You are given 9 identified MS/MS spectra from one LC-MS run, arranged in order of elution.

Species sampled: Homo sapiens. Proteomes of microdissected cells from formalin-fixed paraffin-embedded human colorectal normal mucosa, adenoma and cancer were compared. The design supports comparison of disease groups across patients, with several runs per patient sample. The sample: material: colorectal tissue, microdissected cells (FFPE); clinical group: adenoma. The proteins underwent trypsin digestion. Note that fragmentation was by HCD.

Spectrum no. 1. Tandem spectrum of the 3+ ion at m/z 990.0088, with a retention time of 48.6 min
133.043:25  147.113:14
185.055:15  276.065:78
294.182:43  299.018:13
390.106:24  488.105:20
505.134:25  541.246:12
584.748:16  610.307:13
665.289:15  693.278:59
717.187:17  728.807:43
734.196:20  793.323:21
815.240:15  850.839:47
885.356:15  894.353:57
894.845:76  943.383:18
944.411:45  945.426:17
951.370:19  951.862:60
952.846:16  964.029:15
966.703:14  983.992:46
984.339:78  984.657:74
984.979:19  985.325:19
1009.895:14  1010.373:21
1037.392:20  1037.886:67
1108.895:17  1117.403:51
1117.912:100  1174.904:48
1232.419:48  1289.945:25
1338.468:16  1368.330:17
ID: C(cam)DNDNDC(cam)GDN(deam)SDEAGC(cam)SHSC(cam)SSTQFK (prob. 90%); alternatively C(cam)DNDN(deam)DC(cam)GDNSDEAGC(cam)SHSC(cam)SSTQFK (prob. 10%)
The site of the modification is ambiguous.
Cleavages seen: 16 of 25
Peak identities under the best match: 133.043 = a1, 147.113 = y1, 276.065 = b2, 294.182 = y2, 390.106 = b3, 488.105 = b4-NH3, 505.134 = b4, 541.246 = y9++, 584.748 = y10++, 693.278 = y12++, 717.187 = b6-NH3, 728.807 = y13++, 734.196 = b6, 793.323 = y14++, 850.839 = y15++, 885.356 = y16-H2O++, 894.353 = y16++, 944.411 = y8, 951.862 = y17++, 983.992 = precursor-H2O+++, 984.339 = precursor-NH3+++, 1037.886 = y19++, 1108.895 = y20-H2O++, 1117.912 = y20++, 1232.419 = y22++, 1289.945 = y23++, 1338.468 = y24-NH3++

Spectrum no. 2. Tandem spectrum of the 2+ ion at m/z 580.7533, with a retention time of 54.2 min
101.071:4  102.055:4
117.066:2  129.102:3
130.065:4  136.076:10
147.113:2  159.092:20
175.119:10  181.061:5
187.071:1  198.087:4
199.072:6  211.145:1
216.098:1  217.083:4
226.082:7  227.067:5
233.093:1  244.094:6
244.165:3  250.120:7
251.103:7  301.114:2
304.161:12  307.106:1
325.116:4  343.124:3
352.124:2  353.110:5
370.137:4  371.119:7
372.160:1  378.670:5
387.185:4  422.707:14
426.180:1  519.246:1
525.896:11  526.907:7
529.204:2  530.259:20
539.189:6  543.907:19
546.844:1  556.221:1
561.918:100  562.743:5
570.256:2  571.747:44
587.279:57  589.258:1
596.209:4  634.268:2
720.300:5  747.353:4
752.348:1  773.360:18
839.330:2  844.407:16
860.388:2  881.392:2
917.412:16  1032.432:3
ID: QN(deam)GSWGPEER (prob. 98%)
Cleavages seen: 8 of 9
Peak identities: 101.071 = a1, 102.055 = immonium E, 159.092 = immonium W, 175.119 = y1, 216.098 = a2, 226.082 = b2-H2O, 227.067 = b2-NH3, 244.094 = b2, 301.114 = b3, 304.161 = y2, 370.137 = b4-H2O, 371.119 = b4-NH3, 378.670 = y6-NH3++, 387.185 = y6++, 530.259 = y4, 556.221 = b5-H2O, 570.256 = y5-NH3, 571.747 = precursor-H2O++, 587.279 = y5, 773.360 = y6, 839.330 = b8-H2O, 860.388 = y7, 917.412 = y8, 1032.432 = y9

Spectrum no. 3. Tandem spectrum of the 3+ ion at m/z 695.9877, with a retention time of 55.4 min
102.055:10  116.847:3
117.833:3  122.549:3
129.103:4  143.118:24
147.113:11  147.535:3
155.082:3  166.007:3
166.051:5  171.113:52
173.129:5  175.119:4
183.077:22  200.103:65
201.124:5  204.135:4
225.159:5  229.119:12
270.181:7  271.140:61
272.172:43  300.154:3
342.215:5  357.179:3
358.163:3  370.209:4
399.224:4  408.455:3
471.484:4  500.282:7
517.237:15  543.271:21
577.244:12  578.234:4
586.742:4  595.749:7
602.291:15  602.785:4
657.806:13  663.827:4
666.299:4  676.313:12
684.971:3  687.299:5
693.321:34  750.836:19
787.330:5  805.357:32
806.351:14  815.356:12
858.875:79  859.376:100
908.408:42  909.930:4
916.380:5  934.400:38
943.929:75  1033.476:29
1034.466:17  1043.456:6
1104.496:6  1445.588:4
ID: AQAVSEDAGGN(deam)EGRAAEAEPR (prob. 99%)
Cleavages seen: 10 of 20
Peak identities: 102.055 = immonium E, 143.118 = internal AV-CO, 171.113 = internal AV, 175.119 = y1, 183.077 = b2-NH3, 200.103 = b2, 271.140 = b3, 272.172 = y2, 342.215 = a4, 370.209 = b4, 543.271 = y10++, 657.806 = y13++, 693.321 = y14++, 750.836 = y15++, 806.351 = y16-H2O++, 815.356 = y16++, 858.875 = y17++, 859.376 = y17++ isotope, 908.408 = y18++, 943.929 = y19++

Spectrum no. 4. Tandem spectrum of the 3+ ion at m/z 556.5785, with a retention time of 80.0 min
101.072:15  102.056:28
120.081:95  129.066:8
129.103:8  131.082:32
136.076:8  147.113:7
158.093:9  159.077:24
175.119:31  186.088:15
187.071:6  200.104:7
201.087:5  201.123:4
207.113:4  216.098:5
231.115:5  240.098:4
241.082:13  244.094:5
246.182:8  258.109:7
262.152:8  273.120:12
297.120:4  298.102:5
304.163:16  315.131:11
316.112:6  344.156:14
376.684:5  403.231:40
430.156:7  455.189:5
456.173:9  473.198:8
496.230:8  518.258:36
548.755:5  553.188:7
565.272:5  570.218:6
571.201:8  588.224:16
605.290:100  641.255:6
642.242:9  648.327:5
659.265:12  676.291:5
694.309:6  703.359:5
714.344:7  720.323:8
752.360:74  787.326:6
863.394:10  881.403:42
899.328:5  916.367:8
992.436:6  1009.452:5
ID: SANAEDAQEFSDVER (prob. 99%)
Cleavages seen: 13 of 14
Peak identities: 101.072 = immonium Q, 102.056 = immonium E, 120.081 = immonium F, 131.082 = a2, 158.093 = y1-NH3, 159.077 = b2, 175.119 = y1, 186.088 = internal AN, 187.071 = internal DA, 200.104 = internal AQ, 201.087 = internal AE, 240.098 = internal QE-H2O, 258.109 = internal QE, 273.120 = b3, 297.120 = internal NAE-H2O, 298.102 = internal AED-H2O, 304.163 = y2, 315.131 = internal NAE, 316.112 = internal AED, 344.156 = b4, 376.684 = y6++, 403.231 = y3, 430.156 = internal NAED, 455.189 = b5-H2O, 456.173 = b5-NH3, 473.198 = b5, 496.230 = y8-H2O++, 518.258 = y4, 570.218 = b6-H2O, 571.201 = b6-NH3, 588.224 = b6, 605.290 = y5, 641.255 = b7-H2O, 642.242 = b7-NH3, 659.265 = b7, 752.360 = y6, 787.326 = b8, 863.394 = y7-H2O, 881.403 = y7, 916.367 = b9, 992.436 = y8-NH3, 1009.452 = y8

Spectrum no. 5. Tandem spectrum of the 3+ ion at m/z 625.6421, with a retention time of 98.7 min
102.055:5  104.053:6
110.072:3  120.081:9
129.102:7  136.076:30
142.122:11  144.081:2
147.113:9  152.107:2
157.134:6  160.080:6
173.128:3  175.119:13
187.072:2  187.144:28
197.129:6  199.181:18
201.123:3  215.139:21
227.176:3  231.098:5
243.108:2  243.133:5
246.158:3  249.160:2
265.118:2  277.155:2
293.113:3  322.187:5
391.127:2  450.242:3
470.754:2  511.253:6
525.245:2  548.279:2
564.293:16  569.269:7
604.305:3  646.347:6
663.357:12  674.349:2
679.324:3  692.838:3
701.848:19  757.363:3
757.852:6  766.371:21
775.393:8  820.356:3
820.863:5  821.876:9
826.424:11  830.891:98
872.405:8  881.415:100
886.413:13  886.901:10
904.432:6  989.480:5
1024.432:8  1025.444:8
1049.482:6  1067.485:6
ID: ITEEQREYYVNQFR (prob. 99%)
Cleavages seen: 11 of 13
Peak identities: 102.055 = immonium E, 120.081 = immonium F, 136.076 = immonium Y, 175.119 = y1, 187.144 = a2, 197.129 = b2-H2O, 215.139 = b2, 231.098 = internal TE, 243.108 = internal NQ, 265.118 = internal EY-CO, 293.113 = internal EY, 322.187 = y2, 450.242 = y3, 525.245 = b8++, 564.293 = y4, 663.357 = y5, 692.838 = y10-H2O++, 701.848 = y10++, 757.363 = y11-H2O++, 757.852 = y11-NH3++, 766.371 = y11++, 821.876 = y12-H2O++, 826.424 = y6, 830.891 = y12++, 872.405 = y13-H2O++, 881.415 = y13++, 886.413 = b7, 989.480 = y7, 1049.482 = b8

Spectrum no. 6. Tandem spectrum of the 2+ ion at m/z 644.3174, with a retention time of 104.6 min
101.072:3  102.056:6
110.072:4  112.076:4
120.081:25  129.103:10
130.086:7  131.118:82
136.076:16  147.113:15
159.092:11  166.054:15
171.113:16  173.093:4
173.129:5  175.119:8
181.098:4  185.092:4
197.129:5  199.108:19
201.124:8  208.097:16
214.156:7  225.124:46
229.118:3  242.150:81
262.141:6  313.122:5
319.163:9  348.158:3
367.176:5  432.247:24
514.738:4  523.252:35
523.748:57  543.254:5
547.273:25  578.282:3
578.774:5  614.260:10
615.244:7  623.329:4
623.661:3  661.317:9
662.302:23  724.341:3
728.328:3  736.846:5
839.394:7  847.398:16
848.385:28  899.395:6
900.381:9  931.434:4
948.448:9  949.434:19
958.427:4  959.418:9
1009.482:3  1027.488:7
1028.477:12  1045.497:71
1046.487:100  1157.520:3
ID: LQPTWN(deam)DLGDK (prob. 98%)
Cleavages seen: 9 of 10
Peak identities: 101.072 = immonium Q, 129.103 = y1-H2O, 130.086 = y1-NH3, 147.113 = y1, 159.092 = immonium W, 171.113 = internal LG, 181.098 = internal PT-H2O, 199.108 = internal PT, 201.124 = internal DL-CO, 214.156 = a2, 225.124 = b2-NH3, 229.118 = internal DL, 242.150 = b2, 262.141 = y2, 319.163 = y3, 432.247 = y4, 514.738 = y9-H2O++, 523.748 = y9++, 547.273 = y5, 578.774 = y10-H2O++, 615.244 = internal PTWN(deam)D, 662.302 = y6, 724.341 = b6-NH3, 728.328 = internal PTWN(deam)DL, 848.385 = y7, 931.434 = y8-H2O, 949.434 = y8, 1009.482 = b9-NH3, 1028.477 = y9-H2O, 1046.487 = y9, 1157.520 = y10-NH3

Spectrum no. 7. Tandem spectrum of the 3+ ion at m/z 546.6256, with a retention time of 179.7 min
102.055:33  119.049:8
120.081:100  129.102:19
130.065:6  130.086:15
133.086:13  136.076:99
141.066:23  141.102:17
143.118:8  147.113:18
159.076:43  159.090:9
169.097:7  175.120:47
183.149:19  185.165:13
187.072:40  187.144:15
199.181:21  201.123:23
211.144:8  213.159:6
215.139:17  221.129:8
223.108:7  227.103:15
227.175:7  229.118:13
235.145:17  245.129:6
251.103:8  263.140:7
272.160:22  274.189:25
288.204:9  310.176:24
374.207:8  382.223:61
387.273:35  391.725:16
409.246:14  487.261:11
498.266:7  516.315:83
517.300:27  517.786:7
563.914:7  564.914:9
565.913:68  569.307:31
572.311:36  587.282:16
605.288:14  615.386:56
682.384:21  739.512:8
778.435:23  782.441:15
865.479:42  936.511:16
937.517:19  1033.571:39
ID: GETGLFPASYVEIVR (prob. 99%)
Cleavages seen: 9 of 14
Peak identities: 102.055 = immonium E, 120.081 = immonium F, 136.076 = immonium Y, 141.102 = internal PA-CO, 159.076 = a2, 169.097 = internal PA, 175.120 = y1, 185.165 = internal IV-CO, 187.072 = b2, 201.123 = internal VE-CO, 213.159 = internal IV, 223.108 = internal SY-CO, 229.118 = internal VE, 235.145 = internal YV-CO, 245.129 = internal FP, 251.103 = internal SY, 263.140 = internal YV, 272.160 = internal TGL, 274.189 = y2, 387.273 = y3, 516.315 = y4, 587.282 = b6-H2O, 605.288 = b6, 615.386 = y5, 865.479 = y7, 936.511 = y8, 1033.571 = y9

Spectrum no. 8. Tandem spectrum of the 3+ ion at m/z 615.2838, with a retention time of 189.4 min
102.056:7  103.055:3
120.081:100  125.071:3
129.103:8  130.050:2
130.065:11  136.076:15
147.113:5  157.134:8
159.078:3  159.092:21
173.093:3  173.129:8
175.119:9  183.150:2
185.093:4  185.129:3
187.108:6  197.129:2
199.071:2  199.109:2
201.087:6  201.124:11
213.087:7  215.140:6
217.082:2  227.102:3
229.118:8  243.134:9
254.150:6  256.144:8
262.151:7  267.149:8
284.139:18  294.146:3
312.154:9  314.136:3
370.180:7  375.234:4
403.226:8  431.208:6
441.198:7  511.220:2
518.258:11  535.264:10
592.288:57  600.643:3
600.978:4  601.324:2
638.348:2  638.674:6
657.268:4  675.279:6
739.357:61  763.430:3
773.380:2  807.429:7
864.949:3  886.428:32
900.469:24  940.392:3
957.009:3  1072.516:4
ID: ETVESEPWFFGC(cam)ISR (prob. 99%)
Cleavages seen: 9 of 14
Peak identities: 102.056 = a1, 120.081 = immonium F, 159.092 = immonium W, 173.129 = internal TV-CO, 175.119 = y1, 199.071 = internal ES-H2O, 199.109 = internal EP-CO, 201.124 = internal TV, 213.087 = b2-H2O, 217.082 = internal ES, 227.102 = internal EP, 229.118 = internal VE, 256.144 = internal PW-CO, 262.151 = y2, 284.139 = internal PW, 312.154 = b3-H2O, 314.136 = internal SEP, 370.180 = y6++, 375.234 = y3, 431.208 = internal PWF, 441.198 = b4-H2O, 535.264 = y4, 592.288 = y5, 657.268 = b6-H2O, 675.279 = b6, 739.357 = y6, 886.428 = y7, 940.392 = b8-H2O, 1072.516 = y8

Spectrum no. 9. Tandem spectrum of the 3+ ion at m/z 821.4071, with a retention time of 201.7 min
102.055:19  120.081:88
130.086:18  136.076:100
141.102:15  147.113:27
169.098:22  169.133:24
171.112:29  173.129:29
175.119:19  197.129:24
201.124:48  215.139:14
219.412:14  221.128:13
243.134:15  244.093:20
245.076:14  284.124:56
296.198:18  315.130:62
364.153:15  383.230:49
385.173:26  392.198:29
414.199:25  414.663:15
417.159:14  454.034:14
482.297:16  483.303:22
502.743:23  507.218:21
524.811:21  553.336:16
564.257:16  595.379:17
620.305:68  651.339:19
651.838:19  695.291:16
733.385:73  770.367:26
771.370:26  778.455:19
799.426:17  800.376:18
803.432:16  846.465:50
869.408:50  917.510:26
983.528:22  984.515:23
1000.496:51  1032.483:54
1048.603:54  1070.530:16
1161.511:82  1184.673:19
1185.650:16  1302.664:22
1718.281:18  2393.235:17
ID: YSN(deam)RLYAYEPADTALLLDNMK (prob. 99%)
Cleavages seen: 10 of 20
Peak identities: 102.055 = immonium E, 130.086 = y1-NH3, 136.076 = immonium Y, 147.113 = y1, 284.124 = internal PAD, 385.173 = internal PADT, 392.198 = y3, 507.218 = y4, 620.305 = y5, 651.339 = y12++, 651.838 = y12++ isotope, 733.385 = y6, 846.465 = y7, 869.408 = b7, 917.510 = y8, 1032.483 = b8, 1161.511 = b9